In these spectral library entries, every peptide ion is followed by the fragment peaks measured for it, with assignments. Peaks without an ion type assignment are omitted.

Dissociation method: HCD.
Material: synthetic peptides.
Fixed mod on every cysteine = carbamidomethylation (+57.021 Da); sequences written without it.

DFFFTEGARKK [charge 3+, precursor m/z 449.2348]
120.081 <14> [immonium F]
129.102 <2> [y1-H2O]
147.113 <2> [y1]
235.108 <61> [a2]
245.092 <1> [b2-H2O]
249.123 <1> [int FT]
263.103 <15> [b2]
267.149 <8> [int FF-CO]
295.144 <4> [int FF]
344.709 <1> [y6++]
361.869 <1> [y9+++]
386.227 <2> [y7-H2O++]
395.232 <11> [y7++]
396.191 <1> [int FFT]
410.170 <2> [b3]
410.892 <1> [y10+++]
459.762 <4> [y8-H2O++]
468.767 <40> [y8++]
533.296 <9> [y9-H2O++]
542.301 <100> [y9++]
559.367 <5> [y5]
615.839 <2> [y10++]
688.410 <5> [y6]
789.458 <8> [y7]
P(correct): 99%

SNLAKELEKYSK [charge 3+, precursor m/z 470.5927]
129.102 <20> [y1-H2O]
136.076 <27> [immonium Y]
147.113 <10> [y1]
157.133 <5> [int LA-CO]
174.087 <5> [a2]
185.056 <6> [b2-NH3]
185.129 <5> [int LA]
200.139 <5> [int AK]
202.082 <50> [b2]
234.145 <5> [y2]
315.166 <9> [b3]
384.218 <6> [y6++]
386.203 <4> [b4]
397.208 <9> [y3]
403.567 <5> [y10+++]
441.582 <15> [y11+++]
448.740 <4> [y7++]
464.590 <18> [precursor-H2O+++]
464.916 <74> [precursor-NH3+++]
512.788 <14> [y8++]
525.302 <9> [y4]
539.302 <9> [y9-H2O++]
548.306 <70> [y9++]
595.844 <11> [y10-H2O++]
604.848 <100> [y10++]
643.339 <6> [b6]
653.357 <11> [y11-NH3++]
654.349 <8> [y5]
661.870 <16> [y11++]
662.370 <16> [y11++ isotope]
767.434 <4> [y6]
896.472 <7> [y7]
P(correct): 99%